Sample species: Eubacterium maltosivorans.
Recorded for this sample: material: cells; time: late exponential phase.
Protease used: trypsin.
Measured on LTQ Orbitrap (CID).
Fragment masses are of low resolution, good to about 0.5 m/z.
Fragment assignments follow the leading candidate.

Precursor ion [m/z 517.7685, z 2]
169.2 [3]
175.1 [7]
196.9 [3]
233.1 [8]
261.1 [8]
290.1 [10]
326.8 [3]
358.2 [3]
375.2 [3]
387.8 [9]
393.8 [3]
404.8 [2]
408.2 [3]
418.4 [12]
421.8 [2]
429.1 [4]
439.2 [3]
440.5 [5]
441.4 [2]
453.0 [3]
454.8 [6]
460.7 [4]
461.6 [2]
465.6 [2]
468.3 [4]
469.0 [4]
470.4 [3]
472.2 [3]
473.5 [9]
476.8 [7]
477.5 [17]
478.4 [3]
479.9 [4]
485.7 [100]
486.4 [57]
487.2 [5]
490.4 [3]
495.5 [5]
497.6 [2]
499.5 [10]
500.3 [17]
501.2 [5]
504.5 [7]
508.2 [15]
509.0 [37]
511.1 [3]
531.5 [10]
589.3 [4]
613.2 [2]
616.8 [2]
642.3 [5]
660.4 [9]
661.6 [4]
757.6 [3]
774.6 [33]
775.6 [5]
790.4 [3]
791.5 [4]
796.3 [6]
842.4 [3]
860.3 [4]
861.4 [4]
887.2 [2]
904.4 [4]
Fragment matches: 175.1 y1+ +R, 290.1 y2+ +D, 418.4 y3+ +K, 531.5 y4+ +I, 660.4 y5+ +E, 774.6 y6+ +N, 387.8 y6++, 261.1 b2+ +M[Oxidation]L, 375.2 b3+ +N, 358.2 b3-NH3+, 486.4 b4-H2O+, 233.1 a2+, 509.0 p-H2O++, 661.6 y5+ isotope, 775.6 y6+ isotope
Ranked matches: {"M[Oxidation]LNEIKDR": "99%"}
Modified residues: oxidation on M1
Share of listed intensity explained: 40%
Cleavages seen: 6 of 7
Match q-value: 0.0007
From protein: Ribosome-recycling factor (frr, A0A2A5TA57)
Measured neutral mass: 1033.522 Da
Residues the ladder does not order: M1-L2